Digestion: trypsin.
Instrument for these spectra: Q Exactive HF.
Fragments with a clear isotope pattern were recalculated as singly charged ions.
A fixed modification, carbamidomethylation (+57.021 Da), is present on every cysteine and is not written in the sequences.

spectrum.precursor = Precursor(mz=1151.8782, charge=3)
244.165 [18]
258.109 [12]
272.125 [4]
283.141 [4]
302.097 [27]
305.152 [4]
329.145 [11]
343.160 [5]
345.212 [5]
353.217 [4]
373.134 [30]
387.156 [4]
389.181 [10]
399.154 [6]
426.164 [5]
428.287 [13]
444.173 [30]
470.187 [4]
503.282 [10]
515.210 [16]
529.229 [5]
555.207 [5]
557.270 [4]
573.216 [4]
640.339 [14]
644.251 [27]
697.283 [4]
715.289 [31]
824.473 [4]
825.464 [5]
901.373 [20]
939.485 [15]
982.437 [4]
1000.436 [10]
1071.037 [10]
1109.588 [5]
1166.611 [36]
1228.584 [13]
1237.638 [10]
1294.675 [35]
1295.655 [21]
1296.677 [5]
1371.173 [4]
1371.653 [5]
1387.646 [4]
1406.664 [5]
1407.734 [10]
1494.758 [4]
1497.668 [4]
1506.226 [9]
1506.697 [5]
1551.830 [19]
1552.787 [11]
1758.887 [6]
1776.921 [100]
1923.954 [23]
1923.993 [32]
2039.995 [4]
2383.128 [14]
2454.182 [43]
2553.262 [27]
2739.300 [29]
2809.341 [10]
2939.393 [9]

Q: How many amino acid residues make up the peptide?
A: Peptide length = 35 residues.

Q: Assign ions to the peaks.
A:
mz,ion
1776.921,y19
2454.182,y25
1166.611,y12
1294.675,y14
1923.993,y20
715.289,b8
373.134,b4
444.173,b5
2739.300,y27
644.251,b7
302.097,b3
2553.262,y26
901.373,b9
1551.830,y17
244.165,y2
515.210,b6
939.485,y9
2383.128,y24
640.339,y6
258.109,int ADA
329.145,int ADAA
1237.638,y13
1407.734,y15
1000.436,b10
503.282,y5
2939.393,y29
1758.887,y19-H2O
345.212,y3
1109.588,y11
343.160,int AAAE
426.164,b5-H2O
283.141,int PQG
272.125,int AAE
982.437,b10-H2O
697.283,b8-H2O
824.473,y8

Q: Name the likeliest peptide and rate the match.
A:
  DADAAAEAWVANETDFPQGSIGAGGIDALHSATPK: very high, 99%